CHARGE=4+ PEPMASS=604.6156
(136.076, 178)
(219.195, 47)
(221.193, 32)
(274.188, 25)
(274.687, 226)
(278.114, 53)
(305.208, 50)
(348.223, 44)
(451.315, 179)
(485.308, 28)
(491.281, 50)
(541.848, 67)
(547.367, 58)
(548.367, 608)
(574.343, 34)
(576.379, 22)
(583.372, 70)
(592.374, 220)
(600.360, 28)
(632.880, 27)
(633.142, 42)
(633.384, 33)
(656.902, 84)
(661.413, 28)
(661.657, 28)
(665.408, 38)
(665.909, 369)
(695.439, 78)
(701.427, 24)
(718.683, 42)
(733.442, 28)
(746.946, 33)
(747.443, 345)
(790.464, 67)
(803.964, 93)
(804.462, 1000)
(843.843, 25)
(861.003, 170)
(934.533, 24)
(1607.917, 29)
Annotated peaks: 136.076 imm. Y; 274.687 y2++; 278.114 int(YN); 348.223 y3++; 451.315 y1; 485.308 b6++; 541.848 b7++; 548.367 y2; 583.372 b8-H2O++; 592.374 b8++; 600.360 precursor-NH3++++; 656.902 b9-H2O++; 665.909 b9++; 695.439 y3; 747.443 b10++; 804.462 b11++; 861.003 b12++; 934.533 b13++; 1607.917 b11
Sequences that fit: {"[iTRAQ8plex]-LNRPAIITFYNIFPK[iTRAQ8plex]": "high, 99%"}
Modified residues: an iTRAQ 8-plex tag on the N-terminus and an iTRAQ 8-plex tag on K15
Theoretical neutral mass: 2414.4299 Da
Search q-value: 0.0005
Protein match: Peptidase S59 domain-containing protein (PTTT1_LOCUS11406, A0A8J9T8E7)
Observed mass: 2414.433 Da
Order not fixed by the main ion series: L1-I6

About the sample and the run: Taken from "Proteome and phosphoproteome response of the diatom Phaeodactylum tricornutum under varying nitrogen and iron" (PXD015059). The biological source of the sample is Phaeodactylum tricornutum. The peptides come from proteins digested with trypsin. Instrument for these spectra: LTQ Orbitrap Velos.